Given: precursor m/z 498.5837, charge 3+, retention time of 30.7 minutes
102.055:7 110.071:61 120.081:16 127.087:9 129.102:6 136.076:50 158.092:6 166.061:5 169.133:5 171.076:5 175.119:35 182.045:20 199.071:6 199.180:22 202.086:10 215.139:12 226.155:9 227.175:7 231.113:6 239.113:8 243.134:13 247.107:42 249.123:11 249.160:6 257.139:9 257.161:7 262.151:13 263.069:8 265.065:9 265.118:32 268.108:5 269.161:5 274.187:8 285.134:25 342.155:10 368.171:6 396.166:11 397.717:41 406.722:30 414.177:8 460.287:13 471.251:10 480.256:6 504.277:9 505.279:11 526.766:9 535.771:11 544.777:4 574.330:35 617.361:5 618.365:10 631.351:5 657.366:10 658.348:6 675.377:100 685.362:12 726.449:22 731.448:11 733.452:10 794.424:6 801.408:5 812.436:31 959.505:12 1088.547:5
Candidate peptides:
1. EYIEFHTNSVVR (firm)
Chemical formula: C67H100N18O21; Error: -1.2 ppm; Explained intensity: 65%; Bonds covered: 8 of 11; Source protein: Protein sleepless (O3P69_015142, A0AAW0T3T5); Residues: 68-79; Residues the ladder does not order: E1-I3, S9-V10
Fragment assignments:
102.055: a(1)
110.071: imm. H
120.081: imm. F
136.076: imm. Y
158.092: y(1)-NH3
175.119: y(1)
215.139: int(IE-CO)
239.113: int(HT)
243.134: int(IE)
257.139: int(FH-CO)
257.161: y(2)-NH3
265.118: a(2)
274.187: y(2)
285.134: int(FH)
396.166: int(EFH-H2O)
397.717: y(7)-H2O^2
406.722: y(7)^2
414.177: int(EFH)
460.287: y(4)
471.251: y(8)-H2O^2
480.256: y(8)^2
535.771: y(9)-H2O^2
544.777: y(9)^2
574.330: y(5)
657.366: y(6)-H2O
658.348: y(6)-NH3
675.377: y(6)
794.424: y(7)-H2O
812.436: y(7)
959.505: y(8)
1088.547: y(9)

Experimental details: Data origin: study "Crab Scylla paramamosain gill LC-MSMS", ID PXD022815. organism=Scylla paramamosain. Protein cleavage by trypsin. For these measurements the instrument was Orbitrap Fusion Lumos and fragmentation was done by HCD.